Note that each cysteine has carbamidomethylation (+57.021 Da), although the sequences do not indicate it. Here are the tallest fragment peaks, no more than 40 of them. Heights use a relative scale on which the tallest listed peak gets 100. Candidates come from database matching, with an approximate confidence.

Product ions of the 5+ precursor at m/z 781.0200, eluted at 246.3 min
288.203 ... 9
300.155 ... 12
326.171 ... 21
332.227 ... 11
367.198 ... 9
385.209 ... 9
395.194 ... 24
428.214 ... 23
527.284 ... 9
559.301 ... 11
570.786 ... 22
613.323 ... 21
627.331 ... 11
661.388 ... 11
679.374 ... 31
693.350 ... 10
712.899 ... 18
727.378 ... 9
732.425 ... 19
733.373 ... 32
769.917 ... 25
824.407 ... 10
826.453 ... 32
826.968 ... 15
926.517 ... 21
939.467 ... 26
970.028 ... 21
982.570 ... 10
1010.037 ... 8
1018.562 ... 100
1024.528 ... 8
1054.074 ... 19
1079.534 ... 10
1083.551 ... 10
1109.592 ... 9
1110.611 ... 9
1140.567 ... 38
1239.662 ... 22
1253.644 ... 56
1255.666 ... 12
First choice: VAEQVGIDRGDIPDLSQAPSSLLDALEQHLASLEGKK selected as M+1
Probability: 0.90
Modifications: none
Explained intensity: 76%
Bond coverage: 17 of 36
Source protein: Phosphatidylinositol-binding clathrin assembly protein (PICALM, Q13492)
Residues whose order the peaks leave open: V1-E3, G6-D11, P13-D14, L15-Q17, S21-L22, D24-L26, E27-Q28, H29-L30, S32-E34, G35-K37
Assignments: b3 300.155, int DIP 326.171, y3 332.227, int VGID 385.209, b4 428.214, b5 527.284, b11++ 570.786, int PSSLLD 613.323, b12++ 627.331, y6 661.388, y19+++ 679.374, y7 732.425, b14++ 733.373, y14++ 769.917, y15++ 826.453, y17++ 926.517, y18++ 970.028, y9 982.570, y19-NH3++ 1010.037, y19++ 1018.562, y20++ 1054.074, y21-NH3++ 1109.592, b11 1140.567, y11 1239.662, b12 1253.644

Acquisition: This one is from Homo sapiens. Recorded for this sample: material: colon mucosa biopsy (sigmoid); clinical group: ulcerative colitis (non-inflamed tissue); method: nanoLC C18, Q Exactive Plus, positive DDA, label-free. The proteins underwent trypsin digestion. Tandem mass spectra were obtained by HCD.